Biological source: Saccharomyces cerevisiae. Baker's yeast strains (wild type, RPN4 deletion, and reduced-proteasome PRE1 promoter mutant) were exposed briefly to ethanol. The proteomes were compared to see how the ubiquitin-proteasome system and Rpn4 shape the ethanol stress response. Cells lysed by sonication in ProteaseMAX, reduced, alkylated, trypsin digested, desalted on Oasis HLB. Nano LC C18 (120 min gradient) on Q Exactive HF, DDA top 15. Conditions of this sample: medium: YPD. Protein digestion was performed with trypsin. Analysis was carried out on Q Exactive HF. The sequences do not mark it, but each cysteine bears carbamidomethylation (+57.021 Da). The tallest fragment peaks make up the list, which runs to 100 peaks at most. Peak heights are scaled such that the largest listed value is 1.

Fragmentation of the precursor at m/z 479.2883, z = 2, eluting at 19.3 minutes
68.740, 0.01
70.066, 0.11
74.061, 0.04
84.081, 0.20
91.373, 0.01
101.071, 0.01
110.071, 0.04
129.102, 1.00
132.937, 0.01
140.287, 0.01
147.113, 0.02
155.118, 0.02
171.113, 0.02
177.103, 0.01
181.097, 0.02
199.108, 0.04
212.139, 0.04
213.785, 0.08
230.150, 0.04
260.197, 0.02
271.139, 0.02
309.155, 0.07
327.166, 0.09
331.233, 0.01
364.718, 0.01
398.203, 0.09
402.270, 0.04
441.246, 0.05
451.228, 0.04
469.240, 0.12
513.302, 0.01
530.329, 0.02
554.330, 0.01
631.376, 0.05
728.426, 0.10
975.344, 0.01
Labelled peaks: y1 at 147.113, y2 at 260.197, y3 at 331.233, y4 at 402.270, y5 at 530.329, y6 at 631.376, y7 at 728.426, y7++ at 364.718, b2 at 230.150, y1-H2O at 129.102, y5-NH3 at 513.302, b2-H2O at 212.139, a1 at 74.061, int. QAA at 271.139, int. PTQ-H2O at 309.155, int. PTQ at 327.166, int. PTQA at 398.203, int. PTQAA at 469.240, imm. P at 70.066, imm. K-NH3 at 84.081, imm. Q at 101.071
ID: TKPTQAAIK (confidence 0.99)
Modified residues: none
Molecular formula: C42H76N12O13
Calculated mass: 956.5655 Da
Precursor mass error: -3.6 ppm
Intensity explained: 85%
Bond coverage: 7 of 8
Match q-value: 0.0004
Measured neutral mass: 956.562 Da